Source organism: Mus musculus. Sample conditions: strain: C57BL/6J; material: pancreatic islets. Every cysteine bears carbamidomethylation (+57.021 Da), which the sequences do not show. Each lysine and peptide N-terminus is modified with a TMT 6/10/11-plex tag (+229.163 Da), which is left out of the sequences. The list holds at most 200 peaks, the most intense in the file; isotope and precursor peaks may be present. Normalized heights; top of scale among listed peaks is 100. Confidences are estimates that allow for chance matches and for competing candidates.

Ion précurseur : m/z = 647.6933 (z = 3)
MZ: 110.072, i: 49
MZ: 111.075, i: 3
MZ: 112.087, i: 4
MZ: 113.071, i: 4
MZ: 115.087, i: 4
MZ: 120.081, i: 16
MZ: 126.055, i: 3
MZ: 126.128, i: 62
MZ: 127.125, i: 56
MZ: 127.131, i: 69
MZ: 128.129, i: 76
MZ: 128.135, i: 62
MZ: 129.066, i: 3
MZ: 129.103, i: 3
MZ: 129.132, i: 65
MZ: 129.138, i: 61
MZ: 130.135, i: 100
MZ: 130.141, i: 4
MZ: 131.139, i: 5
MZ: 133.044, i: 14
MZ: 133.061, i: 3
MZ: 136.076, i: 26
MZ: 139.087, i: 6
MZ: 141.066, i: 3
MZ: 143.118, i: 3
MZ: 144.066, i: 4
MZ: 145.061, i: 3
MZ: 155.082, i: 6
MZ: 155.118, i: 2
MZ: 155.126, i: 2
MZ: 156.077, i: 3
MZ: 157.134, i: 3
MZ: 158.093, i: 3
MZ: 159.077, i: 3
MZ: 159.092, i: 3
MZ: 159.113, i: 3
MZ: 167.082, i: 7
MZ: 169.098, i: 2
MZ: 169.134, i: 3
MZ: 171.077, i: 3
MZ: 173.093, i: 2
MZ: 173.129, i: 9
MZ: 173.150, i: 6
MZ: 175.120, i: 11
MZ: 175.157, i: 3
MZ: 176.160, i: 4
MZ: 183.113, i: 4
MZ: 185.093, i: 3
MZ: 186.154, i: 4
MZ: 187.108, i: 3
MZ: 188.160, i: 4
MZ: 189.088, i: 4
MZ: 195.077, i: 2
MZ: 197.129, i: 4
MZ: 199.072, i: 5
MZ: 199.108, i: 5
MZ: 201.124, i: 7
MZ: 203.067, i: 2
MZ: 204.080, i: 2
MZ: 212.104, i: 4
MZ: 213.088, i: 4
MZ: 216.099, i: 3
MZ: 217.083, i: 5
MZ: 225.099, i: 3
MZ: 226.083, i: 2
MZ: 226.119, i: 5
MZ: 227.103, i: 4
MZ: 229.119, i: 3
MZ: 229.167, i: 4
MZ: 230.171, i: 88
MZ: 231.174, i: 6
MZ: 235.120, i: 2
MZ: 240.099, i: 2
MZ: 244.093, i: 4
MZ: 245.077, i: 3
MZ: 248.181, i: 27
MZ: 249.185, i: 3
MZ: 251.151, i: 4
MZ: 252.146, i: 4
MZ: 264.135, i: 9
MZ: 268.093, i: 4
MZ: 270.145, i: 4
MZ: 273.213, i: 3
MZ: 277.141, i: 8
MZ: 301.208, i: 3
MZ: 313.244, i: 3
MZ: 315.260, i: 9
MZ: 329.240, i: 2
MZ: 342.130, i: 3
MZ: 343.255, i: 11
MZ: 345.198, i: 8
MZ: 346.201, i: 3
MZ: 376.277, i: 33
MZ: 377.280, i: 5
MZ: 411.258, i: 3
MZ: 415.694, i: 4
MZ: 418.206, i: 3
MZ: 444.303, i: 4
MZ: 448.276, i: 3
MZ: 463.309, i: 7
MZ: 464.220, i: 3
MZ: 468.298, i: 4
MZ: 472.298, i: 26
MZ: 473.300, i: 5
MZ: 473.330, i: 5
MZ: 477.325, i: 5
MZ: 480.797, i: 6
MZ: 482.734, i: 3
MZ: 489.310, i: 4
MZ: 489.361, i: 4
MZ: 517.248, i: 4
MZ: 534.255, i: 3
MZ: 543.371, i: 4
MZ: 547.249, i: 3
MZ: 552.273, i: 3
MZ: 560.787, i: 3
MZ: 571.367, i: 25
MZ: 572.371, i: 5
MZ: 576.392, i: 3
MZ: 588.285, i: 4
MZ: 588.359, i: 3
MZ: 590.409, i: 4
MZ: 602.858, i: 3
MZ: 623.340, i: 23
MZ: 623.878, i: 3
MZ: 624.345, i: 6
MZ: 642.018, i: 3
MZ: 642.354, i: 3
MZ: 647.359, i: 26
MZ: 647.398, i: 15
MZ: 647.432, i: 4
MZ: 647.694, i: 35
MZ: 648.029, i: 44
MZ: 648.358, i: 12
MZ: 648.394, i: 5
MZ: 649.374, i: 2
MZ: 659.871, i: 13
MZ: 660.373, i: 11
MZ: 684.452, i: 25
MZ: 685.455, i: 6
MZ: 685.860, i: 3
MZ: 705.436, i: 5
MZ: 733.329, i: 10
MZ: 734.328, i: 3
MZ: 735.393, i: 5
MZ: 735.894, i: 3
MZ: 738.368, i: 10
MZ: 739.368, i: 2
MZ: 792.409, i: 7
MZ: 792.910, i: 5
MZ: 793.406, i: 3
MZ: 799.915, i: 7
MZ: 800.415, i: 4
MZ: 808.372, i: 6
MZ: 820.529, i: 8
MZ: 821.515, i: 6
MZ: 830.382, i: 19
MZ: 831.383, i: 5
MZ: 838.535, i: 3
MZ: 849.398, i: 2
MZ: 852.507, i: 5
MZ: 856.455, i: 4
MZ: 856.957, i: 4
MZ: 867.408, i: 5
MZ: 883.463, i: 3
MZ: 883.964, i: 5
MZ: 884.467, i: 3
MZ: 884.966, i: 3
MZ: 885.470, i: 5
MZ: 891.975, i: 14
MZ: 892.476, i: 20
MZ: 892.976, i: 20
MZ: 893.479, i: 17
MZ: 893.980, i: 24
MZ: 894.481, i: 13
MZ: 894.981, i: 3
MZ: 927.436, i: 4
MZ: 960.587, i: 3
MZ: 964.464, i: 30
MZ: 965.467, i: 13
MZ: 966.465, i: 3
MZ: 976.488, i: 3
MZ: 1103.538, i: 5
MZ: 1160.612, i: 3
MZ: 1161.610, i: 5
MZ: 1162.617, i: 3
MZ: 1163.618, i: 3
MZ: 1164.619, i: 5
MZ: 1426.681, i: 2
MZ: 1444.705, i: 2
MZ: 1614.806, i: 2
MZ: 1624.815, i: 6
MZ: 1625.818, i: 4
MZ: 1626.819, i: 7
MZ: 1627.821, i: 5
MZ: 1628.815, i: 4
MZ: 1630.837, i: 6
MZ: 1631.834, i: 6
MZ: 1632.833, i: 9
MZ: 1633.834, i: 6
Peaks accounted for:
* 376.277 = y(1)
* 463.309 = y(2)
* 623.340 = y(3)
* 738.368 = y(4)
* 867.408 = y(5)
* 964.464 = y(6)
* 482.734 = y(6)^2+
* 560.787 = y(7)^2+
* 685.860 = y(9)^2+
* 735.393 = y(10)^2+
* 799.915 = y(11)^2+
* 343.255 = b(1)
* 472.298 = b(2)
* 571.367 = b(3)
* 684.452 = b(4)
* 821.515 = b(5)
* 411.258 = b(5)^2+
* 489.310 = b(6)^2+
* 659.871 = b(9)^2+
* 849.398 = y(5)-H2O
* 1103.538 = y(7)-NH3
* 552.273 = y(7)-NH3^2+
* 960.587 = b(6)-NH3
* 480.797 = b(6)-NH3^2+
* 315.260 = a(1)
* 444.303 = a(2)
* 543.371 = a(3)
* 642.018 = precursor-NH3^3+
* 647.694 = precursor^3+
* 342.130 = internal PEN[Deamidated]
* 110.072 = imm H
* 112.087 = imm R-NH3
* 133.044 = imm C(cam)
* 230.171 = intact tag
* 126.128 = tag reporter
* 127.125 = tag reporter
* 127.131 = tag reporter
* 128.129 = tag reporter
* 128.135 = tag reporter
* 129.132 = tag reporter
* 129.138 = tag reporter
* 130.135 = tag reporter
* 130.141 = tag reporter
* 131.139 = tag reporter
* 111.075 = imm H isotope
* 231.174 = intact tag isotope
* 377.280 = y(1) isotope
* 473.300 = b(2) isotope
* 572.371 = b(3) isotope
* 624.345 = y(3) isotope
* 642.354 = precursor-NH3^3+ isotope
* 648.029 = precursor^3+ isotope
* 648.358 = precursor^3+ 2nd isotope
* 660.373 = b(9)^2+ isotope
* 685.455 = b(4) isotope
* 735.894 = y(10)^2+ isotope
* 739.368 = y(4) isotope
* 800.415 = y(11)^2+ isotope
* 965.467 = y(6) isotope
* 966.465 = y(6) 2nd isotope
Best match: IEVLHRPEN[Deamidated]CSK
How sure: secure
Modified residues: deamidation on N9 | Bonds covered: 11 of 11